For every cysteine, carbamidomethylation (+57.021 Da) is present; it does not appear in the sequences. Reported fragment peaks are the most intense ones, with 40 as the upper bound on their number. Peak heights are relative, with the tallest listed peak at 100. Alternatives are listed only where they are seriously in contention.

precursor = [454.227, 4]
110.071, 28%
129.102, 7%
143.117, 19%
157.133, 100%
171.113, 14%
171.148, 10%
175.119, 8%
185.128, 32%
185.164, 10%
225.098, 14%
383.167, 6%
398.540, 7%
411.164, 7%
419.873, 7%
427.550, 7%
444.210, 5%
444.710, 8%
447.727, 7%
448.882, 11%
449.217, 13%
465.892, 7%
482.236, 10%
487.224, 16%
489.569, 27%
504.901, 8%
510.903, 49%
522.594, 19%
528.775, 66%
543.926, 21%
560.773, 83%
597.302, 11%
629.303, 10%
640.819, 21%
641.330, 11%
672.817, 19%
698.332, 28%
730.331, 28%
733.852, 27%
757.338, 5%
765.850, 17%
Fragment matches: {"175.119": "y1 +R", "447.727": "y7 2+", "560.773": "y9 2+ +PE", "629.303": "y10 2+ +H", "419.873": "y10 3+", "672.817": "y11 2+ +S", "448.882": "y11 3+", "730.331": "y12 2+ +D", "487.224": "y12 3+", "765.850": "y13 2+ +A", "510.903": "y13 3+", "543.926": "y14 3+ +V", "185.128": "b2 +AL", "528.775": "y9-CH4SO 2+", "597.302": "y10-CH4SO 2+", "640.819": "y11-CH4SO 2+", "698.332": "y12-CH4SO 2+", "733.852": "y13-CH4SO 2+", "757.338": "y13-NH3 2+", "157.133": "a2", "143.117": "int. VA-CO", "171.113": "int. VA", "225.098": "int. SH", "411.164": "int. ADSH", "110.071": "immonium H", "449.217": "y11 3+ 13C"}
First choice: ALVADSHPESERISM(+15.99)R
Match probability: 99%
Modifications: oxidation on M15 | Theoretical neutral mass: 1812.8788 Da | Share of listed intensity explained: 83% | Cleavages seen: 8 of 15 | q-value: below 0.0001 | Measured neutral mass: 1812.879 Da

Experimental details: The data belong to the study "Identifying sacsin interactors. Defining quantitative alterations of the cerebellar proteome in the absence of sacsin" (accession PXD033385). Organisms in this study: Homo sapiens and Mus musculus. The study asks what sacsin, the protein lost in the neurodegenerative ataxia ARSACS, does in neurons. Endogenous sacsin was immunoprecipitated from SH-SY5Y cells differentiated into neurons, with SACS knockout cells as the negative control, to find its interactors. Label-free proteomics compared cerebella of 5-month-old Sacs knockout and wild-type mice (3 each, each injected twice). Sample conditions: strain: C57BL/6; material: cerebellum; genotype: Sacs knockout; extract: whole tissue lysate (8 M urea); method: Orbitrap Exploris 480. Proteolytic enzyme: trypsin. Fragmentation | HCD.